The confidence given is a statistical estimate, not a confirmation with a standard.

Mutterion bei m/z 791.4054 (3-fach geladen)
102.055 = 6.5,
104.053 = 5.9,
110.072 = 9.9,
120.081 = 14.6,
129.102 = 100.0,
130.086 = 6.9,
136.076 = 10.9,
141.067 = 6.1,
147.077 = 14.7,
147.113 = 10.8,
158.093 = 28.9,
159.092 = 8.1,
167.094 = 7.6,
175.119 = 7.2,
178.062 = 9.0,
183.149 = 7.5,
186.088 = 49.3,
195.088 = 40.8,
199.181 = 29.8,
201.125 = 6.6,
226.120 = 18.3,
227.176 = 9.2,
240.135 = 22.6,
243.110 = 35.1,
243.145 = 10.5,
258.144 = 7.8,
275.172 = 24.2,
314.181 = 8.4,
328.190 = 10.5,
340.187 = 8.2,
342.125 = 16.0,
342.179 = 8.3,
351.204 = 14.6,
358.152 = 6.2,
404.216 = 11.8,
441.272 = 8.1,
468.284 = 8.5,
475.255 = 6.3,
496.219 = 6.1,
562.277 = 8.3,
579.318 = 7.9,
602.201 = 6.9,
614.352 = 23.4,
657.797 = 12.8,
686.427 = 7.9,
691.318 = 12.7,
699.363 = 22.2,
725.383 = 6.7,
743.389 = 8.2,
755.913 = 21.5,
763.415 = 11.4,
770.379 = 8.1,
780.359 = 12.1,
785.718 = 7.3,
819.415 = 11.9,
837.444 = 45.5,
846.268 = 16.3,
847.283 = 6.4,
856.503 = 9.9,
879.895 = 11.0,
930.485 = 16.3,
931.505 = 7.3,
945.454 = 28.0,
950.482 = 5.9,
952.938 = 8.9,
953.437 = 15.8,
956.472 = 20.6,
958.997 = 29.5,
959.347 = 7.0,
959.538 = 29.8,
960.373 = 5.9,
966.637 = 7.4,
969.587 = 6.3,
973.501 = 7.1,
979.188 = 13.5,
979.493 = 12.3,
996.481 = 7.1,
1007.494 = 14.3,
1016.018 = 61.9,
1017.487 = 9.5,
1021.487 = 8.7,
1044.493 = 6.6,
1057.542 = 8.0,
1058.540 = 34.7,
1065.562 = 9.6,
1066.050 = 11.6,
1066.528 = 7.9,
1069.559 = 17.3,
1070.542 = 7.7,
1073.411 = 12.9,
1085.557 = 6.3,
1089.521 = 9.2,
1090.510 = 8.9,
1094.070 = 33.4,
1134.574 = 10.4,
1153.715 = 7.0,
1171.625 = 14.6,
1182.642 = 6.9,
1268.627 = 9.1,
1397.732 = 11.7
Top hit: NAGVNGWYLSQILHKEYHSR
Match confidence: possible, 50%
Alternative assignments: NAGVNGWYLSQLLHKEYHSR - possible, 50%
Interpreted peaks (first sequence): 102.055 imm(E); 110.072 imm(H); 136.076 imm(Y); 158.093 a2; 159.092 imm(W); 175.119 y1; 186.088 b2; 243.110 b3; 314.181 a4; 342.179 b4; 358.152 internal NGW; 496.219 b6-NH3; 562.277 y4; 691.318 y5; 699.363 y11++; 755.913 y12++; 819.415 y6; 837.444 y13++; 930.485 y14++; 950.482 y15-NH3++; 956.472 y7; 958.997 y15++; 1007.494 y16-NH3++; 1016.018 y16++; 1044.493 b10-H2O; 1065.562 y17++; 1069.559 y8; 1085.557 y18-NH3++; 1094.070 y18++; 1182.642 y9; 1397.732 y11

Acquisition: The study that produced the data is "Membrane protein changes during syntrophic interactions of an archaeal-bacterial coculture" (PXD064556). The study's record names Nitratidesulfovibrio vulgaris str. Hildenborough and Methanococcus maripaludis S2. Experimental condition: treatment: monoculture; material: whole cells; medium: CCMA medium, anaerobic, 37 °C; time: stationary phase. Proteolysis: trypsin. The peptide ions were fragmented by HCD; the mass spectrometer was Orbitrap Exploris 480.